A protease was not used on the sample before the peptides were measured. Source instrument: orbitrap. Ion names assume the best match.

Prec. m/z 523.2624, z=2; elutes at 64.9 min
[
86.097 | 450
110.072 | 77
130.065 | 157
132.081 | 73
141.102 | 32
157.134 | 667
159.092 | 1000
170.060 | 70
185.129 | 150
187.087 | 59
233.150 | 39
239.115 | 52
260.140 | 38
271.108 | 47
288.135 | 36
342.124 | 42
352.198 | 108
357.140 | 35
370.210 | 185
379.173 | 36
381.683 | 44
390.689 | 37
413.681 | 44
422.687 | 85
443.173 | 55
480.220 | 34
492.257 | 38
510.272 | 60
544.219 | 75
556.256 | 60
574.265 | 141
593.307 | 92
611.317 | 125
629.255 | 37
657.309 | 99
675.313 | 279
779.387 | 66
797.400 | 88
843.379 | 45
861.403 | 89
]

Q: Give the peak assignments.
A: [(233.150, "y2+"), (370.210, "y3+"), (574.265, "y5+"), (675.313, "y6+"), (861.403, "y7+"), (185.129, "b2+"), (352.198, "y3-H2O+"), (510.272, "y5-CH4SO+"), (556.256, "y5-H2O+"), (611.317, "y6-CH4SO+"), (657.309, "y6-H2O+"), (797.400, "y7-CH4SO+"), (843.379, "y7-H2O+"), (157.134, "a2+"), (239.115, "HT internal"), (260.140, "WT-CO internal"), (288.135, "WT internal"), (342.124, "GM[+15.9949]H internal"), (443.173, "TGM[+15.9949]H internal"), (86.097, "imm. L/I"), (110.072, "imm. H"), (159.092, "imm. W")]

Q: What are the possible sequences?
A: ALWTGM[+15.9949]HTI (confidence 0.99)

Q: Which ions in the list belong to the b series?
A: b2.